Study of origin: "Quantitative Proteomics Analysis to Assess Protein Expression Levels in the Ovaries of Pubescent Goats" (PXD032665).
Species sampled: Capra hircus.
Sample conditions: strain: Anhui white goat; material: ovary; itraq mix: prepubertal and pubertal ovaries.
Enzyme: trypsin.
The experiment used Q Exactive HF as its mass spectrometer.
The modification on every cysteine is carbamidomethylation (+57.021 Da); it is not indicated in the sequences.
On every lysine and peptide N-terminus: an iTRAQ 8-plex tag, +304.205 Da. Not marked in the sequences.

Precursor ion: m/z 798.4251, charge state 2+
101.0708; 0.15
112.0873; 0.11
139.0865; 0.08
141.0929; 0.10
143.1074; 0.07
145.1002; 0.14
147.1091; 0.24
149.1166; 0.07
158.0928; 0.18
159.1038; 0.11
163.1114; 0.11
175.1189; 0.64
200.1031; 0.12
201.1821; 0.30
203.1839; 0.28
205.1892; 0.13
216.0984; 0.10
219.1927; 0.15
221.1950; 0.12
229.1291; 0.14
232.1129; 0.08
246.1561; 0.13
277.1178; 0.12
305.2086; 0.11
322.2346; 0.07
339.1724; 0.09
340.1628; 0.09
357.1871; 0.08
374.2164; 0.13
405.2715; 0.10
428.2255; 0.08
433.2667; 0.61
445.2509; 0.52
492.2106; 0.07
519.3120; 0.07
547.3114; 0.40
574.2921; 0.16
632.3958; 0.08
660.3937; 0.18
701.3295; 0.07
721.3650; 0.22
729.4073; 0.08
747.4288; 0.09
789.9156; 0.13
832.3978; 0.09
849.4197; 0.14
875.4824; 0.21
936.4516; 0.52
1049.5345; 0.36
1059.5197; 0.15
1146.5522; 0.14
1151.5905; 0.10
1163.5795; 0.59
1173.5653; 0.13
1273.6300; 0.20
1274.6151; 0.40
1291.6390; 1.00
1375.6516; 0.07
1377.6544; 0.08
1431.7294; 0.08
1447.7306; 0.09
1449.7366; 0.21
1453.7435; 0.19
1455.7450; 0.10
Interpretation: QNLSQFEAQAR
Est. probability: 0.99
Modified residues: only the fixed ones; Chemical formula: C61[13C]7H110N21[15N]O22; Theoretical neutral mass: 1594.8370 Da; Precursor mass error: -0.9 ppm; Share of listed intensity explained: 57%; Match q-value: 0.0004; Organism: Capra hircus; Residues the ladder does not order: none
Fragment matches: immonium Q 101.07, immonium R-NH3 112.09, y1-NH3+ 158.09, y1+ 175.12, internal-AQ 200.10, internal-SQ 216.10, y2-NH3+ 229.13, y2+ 246.16, internal-FE 277.12, y3-NH3+ 357.19, y3+ 374.22, a1+ 405.27, y4-NH3+ 428.23, b1+ 433.27, y4+ 445.25, internal-SQFE 492.21, a2+ 519.31, b2+ 547.31, y5+ 574.29, a3+ 632.40, b3+ 660.39, y6+ 721.37, b4+ 747.43, parent-NH3++ 789.92, y7-NH3+ 832.40, y7+ 849.42, b5+ 875.48, y8+ 936.45, y9+ 1049.53, y10-NH3+ 1146.55, b7+ 1151.59, y10+ 1163.58